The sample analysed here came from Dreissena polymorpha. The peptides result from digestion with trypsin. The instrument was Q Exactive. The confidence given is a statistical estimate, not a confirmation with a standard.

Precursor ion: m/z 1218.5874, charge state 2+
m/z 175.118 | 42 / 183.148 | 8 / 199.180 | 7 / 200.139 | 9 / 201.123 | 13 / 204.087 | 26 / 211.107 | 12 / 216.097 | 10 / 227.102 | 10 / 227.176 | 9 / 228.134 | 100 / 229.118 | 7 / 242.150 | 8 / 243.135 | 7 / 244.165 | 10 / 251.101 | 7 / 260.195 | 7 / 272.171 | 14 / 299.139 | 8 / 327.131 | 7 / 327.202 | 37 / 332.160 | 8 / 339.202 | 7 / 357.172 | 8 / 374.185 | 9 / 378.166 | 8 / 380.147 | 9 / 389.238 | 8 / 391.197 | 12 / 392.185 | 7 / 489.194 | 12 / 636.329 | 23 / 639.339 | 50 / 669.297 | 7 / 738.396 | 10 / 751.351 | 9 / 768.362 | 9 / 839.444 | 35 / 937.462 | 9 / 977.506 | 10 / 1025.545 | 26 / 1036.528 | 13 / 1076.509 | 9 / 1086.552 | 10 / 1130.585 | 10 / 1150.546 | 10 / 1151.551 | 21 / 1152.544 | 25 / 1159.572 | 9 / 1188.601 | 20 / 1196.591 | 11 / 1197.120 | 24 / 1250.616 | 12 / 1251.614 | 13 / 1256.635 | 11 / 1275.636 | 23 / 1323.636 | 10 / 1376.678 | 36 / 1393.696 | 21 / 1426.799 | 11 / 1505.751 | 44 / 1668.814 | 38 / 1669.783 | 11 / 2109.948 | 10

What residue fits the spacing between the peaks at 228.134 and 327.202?
Taking the difference yields 99.068, in agreement with valine (V), residue mass 99.068.

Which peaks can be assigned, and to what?
260.20 y(2) | 389.24 y(3) | 639.34 y(5) | 738.40 y(6) | 839.44 y(7) | 1025.55 y(9) | 1188.60 y(10) | 1275.64 y(11) | 1376.68 y(12) | 1505.75 y(13) | 1668.81 y(14) | 2109.95 y(17) | 228.13 b(2) | 327.20 b(3) | 768.36 b(6) | 211.11 b(2)-NH3 | 200.14 a(2) | 201.12 int(VT) | 243.14 int(EI) | 251.10 int(SY) | 299.14 int(YY-CO) | 327.13 int(YY) | 378.17 int(VYD) | 380.15 int(SYE) | 391.20 int(QVY)

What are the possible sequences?
VQVYDYYETSYSVTVSYEIK (prob. 90%)

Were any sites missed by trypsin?
No.

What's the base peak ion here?
m/z 228.134 is labelled b(2), which refers to the first 2 residues (VQ), charge 1+.